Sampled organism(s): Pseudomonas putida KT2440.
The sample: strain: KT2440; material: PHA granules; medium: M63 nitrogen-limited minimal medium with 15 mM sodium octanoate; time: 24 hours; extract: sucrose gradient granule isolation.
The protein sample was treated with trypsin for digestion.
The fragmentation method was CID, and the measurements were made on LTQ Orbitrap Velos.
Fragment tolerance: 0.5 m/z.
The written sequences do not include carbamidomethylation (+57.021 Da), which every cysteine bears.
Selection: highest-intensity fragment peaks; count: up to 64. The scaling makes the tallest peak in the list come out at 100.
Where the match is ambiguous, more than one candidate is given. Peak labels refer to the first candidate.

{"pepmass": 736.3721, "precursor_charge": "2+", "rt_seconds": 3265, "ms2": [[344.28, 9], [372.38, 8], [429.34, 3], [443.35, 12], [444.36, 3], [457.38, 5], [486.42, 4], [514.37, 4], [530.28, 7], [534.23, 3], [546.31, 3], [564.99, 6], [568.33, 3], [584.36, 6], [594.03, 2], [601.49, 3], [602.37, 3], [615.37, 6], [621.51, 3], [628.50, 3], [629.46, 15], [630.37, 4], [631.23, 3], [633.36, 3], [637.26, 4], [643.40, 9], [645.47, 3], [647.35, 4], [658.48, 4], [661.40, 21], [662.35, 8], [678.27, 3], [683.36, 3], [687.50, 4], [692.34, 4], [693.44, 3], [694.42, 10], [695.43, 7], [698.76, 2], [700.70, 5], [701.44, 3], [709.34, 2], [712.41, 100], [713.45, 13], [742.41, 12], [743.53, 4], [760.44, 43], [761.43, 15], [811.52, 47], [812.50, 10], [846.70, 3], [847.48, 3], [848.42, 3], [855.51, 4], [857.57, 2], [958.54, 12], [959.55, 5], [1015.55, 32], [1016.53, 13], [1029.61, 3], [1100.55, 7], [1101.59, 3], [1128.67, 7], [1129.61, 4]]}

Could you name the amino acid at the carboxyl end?
Lysine [K].

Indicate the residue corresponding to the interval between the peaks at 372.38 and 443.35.
The distance between the peaks is 70.97, which fits the residue mass of alanine (A), 71.04.

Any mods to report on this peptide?
Modifications to report: none.

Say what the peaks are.
| m/z | ion |
|---|---|
| 372.38 | y_3 |
| 443.35 | y_4 |
| 615.37 | y_6 |
| 712.41 | y_7 |
| 811.52 | y_8 |
| 958.54 | y_9 |
| 1015.55 | y_10 |
| 1128.67 | y_11 |
| 344.28 | b_3 |
| 457.38 | b_4 |
| 514.37 | b_5 |
| 661.40 | b_6 |
| 760.44 | b_7 |
| 857.57 | b_8 |
| 1029.61 | b_10 |
| 1100.55 | b_11 |
| 694.42 | y_7-H2O |
| 643.40 | b_6-H2O |
| 742.41 | b_7-H2O |
| 429.34 | a_4 |
| 633.36 | a_6 |
| 444.36 | y_4 isotope |
| 662.35 | b_6 isotope |
| 713.45 | y_7 isotope |
| 743.53 | b_7-H2O isotope |
| 761.43 | b_7 isotope |
| 812.50 | y_8 isotope |
| 959.55 | y_9 isotope |
| 1016.53 | y_10 isotope |
| 1101.59 | b_11 isotope |
| 1129.61 | y_11 isotope |

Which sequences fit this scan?
1. DDILGFVPGDAPQK | 99%

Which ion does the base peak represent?
The peak at m/z 712.41 is y_7: the last 7 residues (PGDAPQK), charge 1+.

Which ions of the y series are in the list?
y3, y4, y6, y7, y8, y9, y10 and y11.

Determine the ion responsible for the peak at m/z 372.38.
m/z 372.38, ion y_3, the last 3 residues (PQK), charge 1+.